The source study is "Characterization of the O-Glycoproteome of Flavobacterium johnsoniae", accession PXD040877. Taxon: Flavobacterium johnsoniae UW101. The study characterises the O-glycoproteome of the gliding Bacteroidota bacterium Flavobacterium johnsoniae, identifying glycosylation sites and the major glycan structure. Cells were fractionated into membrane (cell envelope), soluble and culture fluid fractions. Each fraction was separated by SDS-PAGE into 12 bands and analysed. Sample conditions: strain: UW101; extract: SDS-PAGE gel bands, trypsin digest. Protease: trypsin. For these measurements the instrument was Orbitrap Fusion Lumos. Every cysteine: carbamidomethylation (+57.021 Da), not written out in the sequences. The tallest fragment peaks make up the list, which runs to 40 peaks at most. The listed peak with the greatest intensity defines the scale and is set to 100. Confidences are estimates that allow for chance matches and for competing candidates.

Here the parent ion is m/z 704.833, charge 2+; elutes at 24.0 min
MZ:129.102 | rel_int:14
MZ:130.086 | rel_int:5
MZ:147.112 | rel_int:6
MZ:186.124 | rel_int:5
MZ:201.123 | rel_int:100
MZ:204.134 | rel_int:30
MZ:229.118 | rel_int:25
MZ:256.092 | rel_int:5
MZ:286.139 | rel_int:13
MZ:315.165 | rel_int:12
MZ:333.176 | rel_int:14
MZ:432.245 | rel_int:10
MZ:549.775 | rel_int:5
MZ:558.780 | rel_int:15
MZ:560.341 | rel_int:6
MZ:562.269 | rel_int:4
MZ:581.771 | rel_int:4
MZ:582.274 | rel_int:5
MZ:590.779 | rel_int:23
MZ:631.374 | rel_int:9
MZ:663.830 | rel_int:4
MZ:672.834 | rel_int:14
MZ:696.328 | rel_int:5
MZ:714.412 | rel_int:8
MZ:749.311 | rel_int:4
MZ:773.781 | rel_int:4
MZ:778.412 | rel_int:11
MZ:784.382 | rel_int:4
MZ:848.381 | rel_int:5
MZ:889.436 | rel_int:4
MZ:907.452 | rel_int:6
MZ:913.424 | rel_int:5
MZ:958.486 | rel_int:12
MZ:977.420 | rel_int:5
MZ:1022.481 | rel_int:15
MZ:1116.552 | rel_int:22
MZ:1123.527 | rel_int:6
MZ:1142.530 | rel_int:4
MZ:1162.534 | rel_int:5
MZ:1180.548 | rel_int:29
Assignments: 147.112 (y1); 204.134 (y2); 333.176 (y3); 432.245 (y4); 560.341 (y5); 631.374 (y6); 778.412 (y7); 907.452 (y8); 1022.481 (y9); 1123.527 (y10); 562.269 (y10²⁺); 1180.548 (y11); 590.779 (y11²⁺); 229.118 (b2); 286.139 (b3); 977.420 (b9); 129.102 (y1-H2O); 130.086 (y1-NH3); 186.124 (y2-H2O); 315.165 (y3-H2O); 714.412 (y7-CH4SO); 889.436 (y8-H2O); 958.486 (y9-CH4SO); 1116.552 (y11-CH4SO); 1162.534 (y11-H2O); 558.780 (y11-CH4SO²⁺); 581.771 (y11-H2O²⁺); 913.424 (b9-CH4SO); 201.123 (a2); 672.834 (p-CH4SO²⁺); 582.274 (y11-H2O²⁺ iso1)
Likeliest peptide: DIGTDEM[Oxidation]AKVEGK - 0.99
Modifications: oxidation on M7
Elemental formula: C57H97N15O24S
Protein's organism: Flavobacterium johnsoniae
Neutral mass: 1407.651 Da